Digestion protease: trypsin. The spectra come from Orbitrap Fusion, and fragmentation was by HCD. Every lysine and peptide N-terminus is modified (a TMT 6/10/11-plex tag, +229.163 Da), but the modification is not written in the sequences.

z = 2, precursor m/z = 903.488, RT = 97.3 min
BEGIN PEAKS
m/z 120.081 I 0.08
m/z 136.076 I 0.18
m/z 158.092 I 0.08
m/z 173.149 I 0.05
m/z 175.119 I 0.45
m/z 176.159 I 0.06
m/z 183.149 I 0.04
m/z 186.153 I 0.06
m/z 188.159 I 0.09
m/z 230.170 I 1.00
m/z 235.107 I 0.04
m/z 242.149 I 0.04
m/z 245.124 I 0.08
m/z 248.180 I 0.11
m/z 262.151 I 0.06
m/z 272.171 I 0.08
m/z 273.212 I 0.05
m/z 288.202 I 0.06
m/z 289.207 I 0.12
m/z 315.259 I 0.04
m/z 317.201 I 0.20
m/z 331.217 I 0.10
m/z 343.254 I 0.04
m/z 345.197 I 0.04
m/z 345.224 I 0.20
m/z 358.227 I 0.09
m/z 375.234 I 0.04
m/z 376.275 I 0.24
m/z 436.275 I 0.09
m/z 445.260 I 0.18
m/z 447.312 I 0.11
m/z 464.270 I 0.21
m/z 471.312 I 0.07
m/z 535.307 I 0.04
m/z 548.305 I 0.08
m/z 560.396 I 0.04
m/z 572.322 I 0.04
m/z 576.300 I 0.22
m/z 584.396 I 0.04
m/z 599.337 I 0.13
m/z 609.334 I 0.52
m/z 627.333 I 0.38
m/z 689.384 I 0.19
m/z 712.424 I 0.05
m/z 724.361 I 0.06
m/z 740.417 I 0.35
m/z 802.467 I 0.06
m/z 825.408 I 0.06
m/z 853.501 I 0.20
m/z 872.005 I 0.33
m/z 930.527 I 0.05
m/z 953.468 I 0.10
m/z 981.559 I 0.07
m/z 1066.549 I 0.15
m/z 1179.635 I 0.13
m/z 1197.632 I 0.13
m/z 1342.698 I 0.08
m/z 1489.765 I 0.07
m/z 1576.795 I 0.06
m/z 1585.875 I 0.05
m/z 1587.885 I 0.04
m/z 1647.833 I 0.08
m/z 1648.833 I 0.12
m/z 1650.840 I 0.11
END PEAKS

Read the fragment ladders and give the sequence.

With m/z 903.488 and charge 2+, the precursor has a neutral mass of 1804.961 Da.

Reading from the C-terminal end, the y series starts at water plus a proton (19.018):
y1 175.119: +156.101 = R
y2 262.151: +87.032 = S
y3 375.234: +113.083 = L/I
y5 609.334: +234.100 = possibly A + Y, or F + S, or H + P (order not shown)
y6 724.361: +115.027 = D
y7 825.408: +101.047 = T
y8 953.468: +128.060 = Q
y9 1066.549: +113.081 = L/I
y10 1179.635: +113.086 = L/I
y11 1342.698: +163.063 = Y
y12 1489.765: +147.067 = F
Beyond the last y ion, up to the whole peptide (MH+): 316.20 = S with the terminal +229.16

b series, read from the N-terminus, starting from a proton (1.007):
b1 317.201: +316.194 = S with the terminal +229.16
b2 464.270: +147.069 = F
b3 627.333: +163.063 = Y
b4 740.417: +113.084 = L/I
b5 853.501: +113.084 = L/I
b6 981.559: +128.058 = Q
b8 1197.632: +216.073 = possibly D + T, or E + S (order not shown)

These singly charged ions give only part of the sequence: SFYLLQTD<gap 234.100>LSR. L = Leu or Ile.

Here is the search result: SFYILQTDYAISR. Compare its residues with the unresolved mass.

- YA: calculated 234.100, observed 234.100
Its calculated mass is 1804.956 Da, and the precursor gives 1804.961.

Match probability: 0.99
Labelled peaks: y1 = 175.119, y2 = 262.151, y3 = 375.234, y5 = 609.334, y6 = 724.361, y7 = 825.408, y8 = 953.468, y9 = 1066.549, y10 = 1179.635, y11 = 1342.698, y12 = 1489.765, b1 = 317.201, b2 = 464.270, b3 = 627.333, b4 = 740.417, b5 = 853.501, b6 = 981.559, b8 = 1197.632, y1-NH3 = 158.092, y2-NH3 = 245.124, a1 = 289.207, a2 = 436.275, a3 = 599.337, a4 = 712.424, internal-YA = 235.107, internal-LQ = 242.149, F immonium = 120.081, Y immonium = 136.076, whole tag = 230.170